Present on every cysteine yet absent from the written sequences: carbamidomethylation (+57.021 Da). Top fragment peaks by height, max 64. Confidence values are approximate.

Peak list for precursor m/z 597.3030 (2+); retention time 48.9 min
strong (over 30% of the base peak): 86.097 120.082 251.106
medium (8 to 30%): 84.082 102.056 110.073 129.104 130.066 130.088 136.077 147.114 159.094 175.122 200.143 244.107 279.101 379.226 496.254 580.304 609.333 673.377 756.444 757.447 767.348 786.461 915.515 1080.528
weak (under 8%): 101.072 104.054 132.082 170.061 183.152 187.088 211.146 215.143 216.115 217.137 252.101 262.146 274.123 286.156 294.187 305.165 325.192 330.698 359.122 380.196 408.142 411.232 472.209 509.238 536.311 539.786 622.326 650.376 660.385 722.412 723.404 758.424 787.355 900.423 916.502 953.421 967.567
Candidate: DYELHELFK
Est. probability: 99%
Calculated monoisotopic mass: 1192.5764 Da
Explained intensity: 52%
Bond coverage: 7 of 8
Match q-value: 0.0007
Precursor neutral mass: 1192.591 Da
Peptide ends: one end was not made by the enzyme
Peak annotations: 84.082 [Imm-K-NH3]; 86.097 [Imm-L/I]; 102.056 [Imm-E]; 110.073 [Imm-H]; 120.082 [Imm-F]; 129.104 [y_1-H2O+]; 130.088 [y_1-NH3+]; 136.077 [Imm-Y]; 147.114 [y_1+]; 251.106 [a_2+]; 279.101 [b_2+]; 294.187 [y_2+]; 380.196 [internal-ELH]; 408.142 [b_3+]; 509.238 [internal-ELHE]; 536.311 [y_4+]; 539.786 [y_8++]; 673.377 [y_5+]; 786.461 [y_6+]; 900.423 [b_7+]; 915.515 [y_7+]

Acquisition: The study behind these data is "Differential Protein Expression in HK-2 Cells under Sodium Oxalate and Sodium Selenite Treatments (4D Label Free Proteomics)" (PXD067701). Sample organism: Homo sapiens. The sample: strain: HK-2; material: cells. Digest: trypsin. The instrument in this experiment was Q Exactive; ions were fragmented by HCD.